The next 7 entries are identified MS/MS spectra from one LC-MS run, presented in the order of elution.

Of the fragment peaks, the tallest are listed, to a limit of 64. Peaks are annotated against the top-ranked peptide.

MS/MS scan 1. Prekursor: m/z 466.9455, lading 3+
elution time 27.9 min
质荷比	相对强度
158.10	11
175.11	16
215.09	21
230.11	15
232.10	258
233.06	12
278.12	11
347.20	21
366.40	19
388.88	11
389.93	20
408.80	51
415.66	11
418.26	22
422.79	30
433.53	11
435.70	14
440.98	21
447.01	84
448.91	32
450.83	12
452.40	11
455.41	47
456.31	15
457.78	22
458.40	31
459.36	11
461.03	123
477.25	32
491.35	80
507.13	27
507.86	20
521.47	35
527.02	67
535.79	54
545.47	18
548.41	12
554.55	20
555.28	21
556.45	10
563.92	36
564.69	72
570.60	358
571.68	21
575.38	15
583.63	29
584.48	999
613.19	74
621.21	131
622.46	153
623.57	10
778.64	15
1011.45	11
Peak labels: 232.10 (y2 +GR); 347.20 (y3 +N[Deamidated]); 418.26 (y4 +A); 555.28 (y5 +H); 422.79 (b4++); 491.35 (b5++ +H); 527.02 (b6++ +A); 584.48 (b7++ +N[Deamidated]); 613.19 (b8++ +G); 215.09 (y2-NH3); 461.03 (precursor-H2O+++); 556.45 (y5 M+1)
Proposed peptides:
1. [TMT6plex]-K[TMT6plex]GSLHAN[Deamidated]GR (very high, 99%)

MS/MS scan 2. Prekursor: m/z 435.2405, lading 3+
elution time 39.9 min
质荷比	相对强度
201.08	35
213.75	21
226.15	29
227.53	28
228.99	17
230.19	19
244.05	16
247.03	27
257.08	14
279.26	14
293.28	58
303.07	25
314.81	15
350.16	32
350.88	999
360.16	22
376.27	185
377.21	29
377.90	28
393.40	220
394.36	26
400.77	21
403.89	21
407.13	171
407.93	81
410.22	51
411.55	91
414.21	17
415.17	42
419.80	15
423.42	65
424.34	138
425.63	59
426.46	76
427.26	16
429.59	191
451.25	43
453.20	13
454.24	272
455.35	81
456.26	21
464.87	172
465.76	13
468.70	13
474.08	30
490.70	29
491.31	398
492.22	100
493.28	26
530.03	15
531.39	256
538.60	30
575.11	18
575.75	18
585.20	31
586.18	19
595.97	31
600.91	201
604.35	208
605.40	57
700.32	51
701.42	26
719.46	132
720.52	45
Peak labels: 376.27 (y1 +K[TMT6plex]); 491.31 (y2 +D); 604.35 (y3 +I); 719.46 (y4 +D); 360.16 (y4++); 454.24 (b2 +[TMT6plex]-SH); 585.20 (b3 +M); 700.32 (b4 +D); 350.88 (b4++); 407.13 (b5++ +I); 464.87 (b6++ +D); 429.59 (precursor-H2O+++); 377.21 (y1 M+1); 455.35 (b2 M+1); 492.22 (y2 M+1); 605.40 (y3 M+1); 720.52 (y4 M+1)
Proposed peptides:
1. [TMT6plex]-SHMDIDK[TMT6plex] (high, 95%)

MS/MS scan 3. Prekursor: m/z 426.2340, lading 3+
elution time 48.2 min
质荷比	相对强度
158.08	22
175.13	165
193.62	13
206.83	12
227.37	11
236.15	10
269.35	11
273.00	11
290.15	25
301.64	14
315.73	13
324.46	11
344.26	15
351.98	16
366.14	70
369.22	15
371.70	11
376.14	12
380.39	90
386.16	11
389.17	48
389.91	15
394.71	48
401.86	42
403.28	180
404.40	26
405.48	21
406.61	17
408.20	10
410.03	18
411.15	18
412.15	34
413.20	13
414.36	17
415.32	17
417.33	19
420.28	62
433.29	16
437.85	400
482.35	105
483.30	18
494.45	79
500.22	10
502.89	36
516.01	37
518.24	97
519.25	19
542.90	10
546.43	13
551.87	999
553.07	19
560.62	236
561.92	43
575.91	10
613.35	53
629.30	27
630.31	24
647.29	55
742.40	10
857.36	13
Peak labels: 175.13 (y1 +R); 290.15 (y2 +D); 403.28 (y3 +L); 518.24 (y4 +D); 647.29 (y5 +E); 380.39 (b4++); 437.85 (b5++ +D); 494.45 (b6++ +L); 551.87 (b7++ +D); 158.08 (y1-NH3); 629.30 (y5-H2O); 482.35 (b2-NH3); 613.35 (b3-NH3); 420.28 (precursor-H2O+++); 404.40 (y3 M+1); 483.30 (b2-NH3 M+1); 519.25 (y4 M+1)
Proposed peptides:
1. [TMT6plex]-RLMEDLDR (very high, 99%)

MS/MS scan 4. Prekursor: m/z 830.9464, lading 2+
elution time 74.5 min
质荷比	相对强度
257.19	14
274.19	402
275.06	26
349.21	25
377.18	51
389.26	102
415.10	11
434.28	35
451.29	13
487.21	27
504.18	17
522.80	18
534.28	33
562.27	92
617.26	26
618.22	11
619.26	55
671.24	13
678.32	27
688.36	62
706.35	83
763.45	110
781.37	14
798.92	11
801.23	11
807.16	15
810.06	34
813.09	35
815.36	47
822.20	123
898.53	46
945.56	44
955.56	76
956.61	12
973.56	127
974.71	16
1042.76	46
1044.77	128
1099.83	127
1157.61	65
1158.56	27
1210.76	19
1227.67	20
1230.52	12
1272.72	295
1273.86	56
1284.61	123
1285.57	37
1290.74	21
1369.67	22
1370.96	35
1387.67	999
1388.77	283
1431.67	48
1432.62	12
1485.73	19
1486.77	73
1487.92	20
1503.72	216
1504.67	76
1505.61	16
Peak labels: 274.19 (y2 +VR); 389.26 (y3 +D); 617.26 (y5 +LD); 898.53 (y8 +PIA); 1227.67 (y12); 1284.61 (y13 +G); 377.18 (b1 +[TMT6plex]-F); 434.28 (b2 +G); 562.27 (b3 +Q); 619.26 (b4 +G); 706.35 (b5 +S); 763.45 (b6 +G); 973.56 (b8 +PI); 1044.77 (b9 +A); 1157.61 (b10 +L); 1272.72 (b11 +D); 1387.67 (b12 +D); 1486.77 (b13 +V); 487.21 (y4-NH3); 1369.67 (b12-H2O); 349.21 (a1); 534.28 (a3); 678.32 (a5); 945.56 (a8); 822.20 (precursor-H2O++); 618.22 (y5 M+1); 974.71 (b8 M+1); 1158.56 (b10 M+1); 1273.86 (b11 M+1); 1285.57 (y13 M+1); 1388.77 (b12 M+1); 1487.92 (b13 M+1)
Proposed peptides:
1. [TMT6plex]-FGQGSGPIALDDVR (very high, 99%)

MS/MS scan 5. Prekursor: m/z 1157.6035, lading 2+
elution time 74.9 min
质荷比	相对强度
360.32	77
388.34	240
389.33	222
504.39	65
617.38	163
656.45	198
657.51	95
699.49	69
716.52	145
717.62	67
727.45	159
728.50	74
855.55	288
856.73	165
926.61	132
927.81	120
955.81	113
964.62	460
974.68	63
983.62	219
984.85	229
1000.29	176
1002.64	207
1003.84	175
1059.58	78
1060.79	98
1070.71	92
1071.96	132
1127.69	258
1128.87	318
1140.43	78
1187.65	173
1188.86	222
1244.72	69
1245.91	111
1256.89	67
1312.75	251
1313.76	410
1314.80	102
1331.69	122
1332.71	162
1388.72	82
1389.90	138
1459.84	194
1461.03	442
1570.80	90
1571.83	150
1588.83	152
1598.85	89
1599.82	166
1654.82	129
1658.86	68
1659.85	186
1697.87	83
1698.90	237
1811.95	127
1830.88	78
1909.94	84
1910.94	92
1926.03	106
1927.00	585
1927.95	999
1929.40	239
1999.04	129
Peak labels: 389.33 (y3 +DVR); 504.39 (y4 +D); 617.38 (y5 +L); 716.52 (y6 +V); 926.61 (y8 +PI); 983.62 (y9 +G); 1070.71 (y10 +S); 1127.69 (y11 +G); 1312.75 (y13 +GQ); 1459.84 (y14 +F); 1658.86 (y16 +AQ); 1927.00 (y19 +PGN); 388.34 (b2 +[TMT6plex]-SA); 656.45 (b5 +PGN); 727.45 (b6 +A); 855.55 (b7 +Q); 1002.64 (b8 +F); 1059.58 (b9 +G); 1187.65 (b10 +Q); 1244.72 (b11 +G); 1331.69 (b12 +S); 1388.72 (b13 +G); 1598.85 (b15 +PI); 1697.87 (b16 +V); 1926.03 (b18 +LD); 1811.95 (y18-H2O); 1909.94 (y19-NH3); 1313.76 (b12-H2O); 360.32 (a2); 974.68 (a8); 657.51 (b5 M+1); 717.62 (y6 M+1); 728.50 (b6 M+1); 856.73 (b7 M+1); 1314.80 (b12-H2O M+1); 1910.94 (y19-NH3 M+1)
Proposed peptides:
1. [TMT6plex]-SAPGNAQFGQGSGPIVLDDVR (very high, 99%)

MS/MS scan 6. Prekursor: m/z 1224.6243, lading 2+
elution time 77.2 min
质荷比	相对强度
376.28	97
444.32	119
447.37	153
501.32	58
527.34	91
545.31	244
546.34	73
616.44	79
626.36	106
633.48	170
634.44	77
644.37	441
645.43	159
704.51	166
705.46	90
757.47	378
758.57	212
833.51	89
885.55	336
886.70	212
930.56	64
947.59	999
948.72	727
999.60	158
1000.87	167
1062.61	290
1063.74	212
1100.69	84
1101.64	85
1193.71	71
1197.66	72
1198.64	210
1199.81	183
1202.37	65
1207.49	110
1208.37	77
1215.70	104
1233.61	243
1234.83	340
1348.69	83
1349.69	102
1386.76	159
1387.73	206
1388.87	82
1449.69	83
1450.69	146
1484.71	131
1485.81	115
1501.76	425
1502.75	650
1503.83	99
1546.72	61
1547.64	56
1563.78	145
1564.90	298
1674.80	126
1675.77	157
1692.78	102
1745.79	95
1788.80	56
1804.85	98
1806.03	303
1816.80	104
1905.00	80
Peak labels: 376.28 (y1 +K[TMT6plex]); 447.37 (y2 +A); 633.48 (y3 +W); 704.51 (y4 +A); 833.51 (y5 +E); 947.59 (y6 +N); 1062.61 (y7 +N[Deamidated]); 1233.61 (y9 +GN); 1348.69 (y10 +D); 1449.69 (y11 +T); 1563.78 (y12 +N); 1804.85 (y14 +LQ); 444.32 (b2 +[TMT6plex]-DV); 545.31 (b3 +T); 644.37 (b4 +V); 757.47 (b5 +L); 885.55 (b6 +Q); 999.60 (b7 +N); 1100.69 (b8 +T); 1386.76 (b11 +DGN); 1501.76 (b12 +N[Deamidated]); 930.56 (y6-NH3); 1546.72 (y12-NH3); 1674.80 (y13-NH3); 527.34 (b3-H2O); 626.36 (b4-H2O); 1197.66 (b9-H2O); 1198.64 (b9-NH3); 1484.71 (b12-NH3); 546.34 (b3 M+1); 634.44 (y3 M+1); 645.43 (b4 M+1); 705.46 (y4 M+1); 758.57 (b5 M+1); 886.70 (b6 M+1); 948.72 (y6 M+1); 1063.74 (y7 M+1); 1199.81 (b9-NH3 M+1); 1485.81 (b12-NH3 M+1); 1547.64 (y12-NH3 M+1); 1675.77 (y13-NH3 M+1)
Proposed peptides:
1. [TMT6plex]-DVTVLQNTDGNN[Deamidated]NEAWAK[TMT6plex] (very high, 98%)

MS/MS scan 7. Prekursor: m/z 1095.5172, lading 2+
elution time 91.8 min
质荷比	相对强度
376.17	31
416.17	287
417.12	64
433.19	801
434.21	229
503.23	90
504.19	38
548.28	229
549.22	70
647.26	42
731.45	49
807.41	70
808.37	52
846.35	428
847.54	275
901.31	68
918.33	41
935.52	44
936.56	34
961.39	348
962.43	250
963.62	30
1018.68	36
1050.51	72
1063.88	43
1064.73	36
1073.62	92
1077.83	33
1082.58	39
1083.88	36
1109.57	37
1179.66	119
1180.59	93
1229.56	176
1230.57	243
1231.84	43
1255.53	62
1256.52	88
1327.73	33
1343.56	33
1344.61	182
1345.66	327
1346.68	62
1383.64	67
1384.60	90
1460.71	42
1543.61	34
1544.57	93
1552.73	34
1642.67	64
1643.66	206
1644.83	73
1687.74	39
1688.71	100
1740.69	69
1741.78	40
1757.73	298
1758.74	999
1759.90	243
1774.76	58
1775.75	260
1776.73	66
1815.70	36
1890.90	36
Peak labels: 376.17 (y1 +K[TMT6plex]); 433.19 (y2 +G); 548.28 (y3 +N[Deamidated]); 647.26 (y4 +V); 807.41 (y5 +C[Carbamidomethyl]); 935.52 (y6 +Q); 1082.58 (y7 +F); 1229.56 (y8 +F); 1344.61 (y9 +D); 1687.74 (y12 +PMD); 1774.76 (y13 +S); 416.17 (b2 +[TMT6plex]-AD); 503.23 (b3 +S); 731.45 (b5 +PM); 846.35 (b6 +D); 961.39 (b7 +D); 1255.53 (b9 +FF); 1383.64 (b10 +Q); 1543.61 (b11 +C[Carbamidomethyl]); 1642.67 (b12 +V); 1757.73 (b13 +N[Deamidated]); 918.33 (y6-NH3); 1327.73 (y9-NH3); 1740.69 (b13-NH3); 417.12 (b2 M+1); 434.21 (y2 M+1); 504.19 (b3 M+1); 549.22 (y3 M+1); 847.54 (b6 M+1); 962.43 (b7 M+1); 1741.78 (b13-NH3 M+1)
Proposed peptides:
1. [TMT6plex]-ADSPMDDFFQC[Carbamidomethyl]VN[Deamidated]GK[TMT6plex] (very high, 99%)

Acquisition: The sample was sourced from Homo sapiens. BALF supernatant filtered, concentrated, albumin/IgG depleted, acetone precipitated, FASP trypsin digestion, TMT 10-plex labelling, pooled, C18 StageTip high-pH fractionation (10 fractions); nanoLC C18, Orbitrap Fusion Lumos, positive DDA SPS-MS3. Recorded for this sample: material: bronchoalveolar lavage fluid supernatant; mixed groups: active TB pretreatment and end of treatment in one TMT set; extract: albumin and IgG depleted, C18 StageTip fractionated peptides; fraction: fraction 3. Peptides were produced with trypsin as the protease. The spectra come from Orbitrap Fusion Lumos, and fragmentation was by CID. The fragment scans are low resolution (about ±0.5 m/z).